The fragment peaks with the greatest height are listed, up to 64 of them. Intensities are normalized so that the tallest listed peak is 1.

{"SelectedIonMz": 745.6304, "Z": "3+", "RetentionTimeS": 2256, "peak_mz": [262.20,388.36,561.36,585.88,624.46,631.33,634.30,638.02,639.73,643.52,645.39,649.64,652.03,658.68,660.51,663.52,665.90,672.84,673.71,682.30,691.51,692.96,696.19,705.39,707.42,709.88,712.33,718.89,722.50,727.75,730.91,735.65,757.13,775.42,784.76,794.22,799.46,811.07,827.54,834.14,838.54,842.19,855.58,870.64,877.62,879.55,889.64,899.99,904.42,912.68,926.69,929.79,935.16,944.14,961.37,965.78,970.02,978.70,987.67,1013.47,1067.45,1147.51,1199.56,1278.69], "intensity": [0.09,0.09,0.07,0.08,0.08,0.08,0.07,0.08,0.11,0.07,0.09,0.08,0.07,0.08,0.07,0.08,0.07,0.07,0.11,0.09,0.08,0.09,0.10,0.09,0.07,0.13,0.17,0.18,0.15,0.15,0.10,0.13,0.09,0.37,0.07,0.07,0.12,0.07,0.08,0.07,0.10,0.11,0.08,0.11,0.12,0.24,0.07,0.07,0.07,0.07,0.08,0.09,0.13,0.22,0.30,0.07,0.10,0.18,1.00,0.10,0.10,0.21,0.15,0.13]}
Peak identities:
- 262.20: b2
- 388.36: y6++
- 638.02: b10++ or b5
- 658.68: y16+++
- 712.33: y17+++
- 730.91: b12++
- 735.65: y12++
- 775.42: y6
- 799.46: y13++
- 879.55: y14++
- 904.42: y7
- 944.14: y15++
- 961.37: y8
- 987.67: y16++
- 1067.45: y17++
- 1147.51: y9
Top hit: TC(cam)SEC(cam)QANHWGEPSQQC(cam)R (0.99)
Modified residues: carbamidomethylation on C2, carbamidomethylation on C5 and carbamidomethylation on C17; Formula: C87H131N31O33S3; Calculated monoisotopic mass: 2233.8688 Da; Precursor error: +0.3 ppm; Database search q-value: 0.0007; From protein: Laminin subunit beta-2 (LAMB2, A0A6J0TR89); Location: 1104-1121; Taxon: Pogona vitticeps; Residues whose order the peaks leave open: A7-H9, P13-R18

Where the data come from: The sample was sourced from Pogona vitticeps. enzyme=trypsin. The measurements were made on Orbitrap Fusion Lumos. Fragment tolerance: 0.5 m/z.